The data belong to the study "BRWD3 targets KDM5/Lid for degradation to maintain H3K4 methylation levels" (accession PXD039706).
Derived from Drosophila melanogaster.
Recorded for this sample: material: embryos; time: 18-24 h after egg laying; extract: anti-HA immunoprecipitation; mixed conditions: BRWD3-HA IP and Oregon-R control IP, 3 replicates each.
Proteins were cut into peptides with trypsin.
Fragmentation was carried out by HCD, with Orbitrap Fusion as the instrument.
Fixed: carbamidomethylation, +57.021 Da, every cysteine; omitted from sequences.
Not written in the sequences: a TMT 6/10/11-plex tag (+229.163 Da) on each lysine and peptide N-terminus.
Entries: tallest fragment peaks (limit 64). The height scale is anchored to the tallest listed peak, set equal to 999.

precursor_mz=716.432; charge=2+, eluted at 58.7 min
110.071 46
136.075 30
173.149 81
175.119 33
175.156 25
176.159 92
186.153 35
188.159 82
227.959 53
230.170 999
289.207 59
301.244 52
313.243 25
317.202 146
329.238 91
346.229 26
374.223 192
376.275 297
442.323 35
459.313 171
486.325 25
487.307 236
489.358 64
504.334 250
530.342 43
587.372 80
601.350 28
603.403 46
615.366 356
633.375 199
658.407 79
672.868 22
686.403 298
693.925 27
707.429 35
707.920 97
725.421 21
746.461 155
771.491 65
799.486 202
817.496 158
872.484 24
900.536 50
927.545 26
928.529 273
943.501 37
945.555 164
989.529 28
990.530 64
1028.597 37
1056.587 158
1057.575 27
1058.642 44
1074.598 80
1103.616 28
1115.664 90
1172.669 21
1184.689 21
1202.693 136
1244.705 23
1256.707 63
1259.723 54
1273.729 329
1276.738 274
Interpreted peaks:
mz,ion
376.275,y1
504.334,y2
633.375,y3
746.461,y4
817.496,y5
945.555,y6
1058.642,y7
1115.664,y8
317.202,b1
374.223,b2
487.307,b3
615.366,b4
686.403,b5
799.486,b6
928.529,b7
1056.587,b8
486.325,y2-18
927.545,y6-18
289.207,a1
346.229,a2
459.313,a3
587.372,a4
658.407,a5
771.491,a6
900.536,a7
1028.597,a8
707.429,prec-18^2+
707.920,prec-17^2+
230.170,cleaved tag
Putative peptide: SGLQALEQK
Estimated confidence: secure
Chemical formula: C57[13C]8H112N14[15N]2O19
Calculated mass: 1430.8499 Da
Backbone bonds with an ion: 8 of 8
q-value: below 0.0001
Source protein: LP08647p (Spn43Aa, Q8MQZ7)
Species: Drosophila melanogaster
Order not fixed by the main ion series: none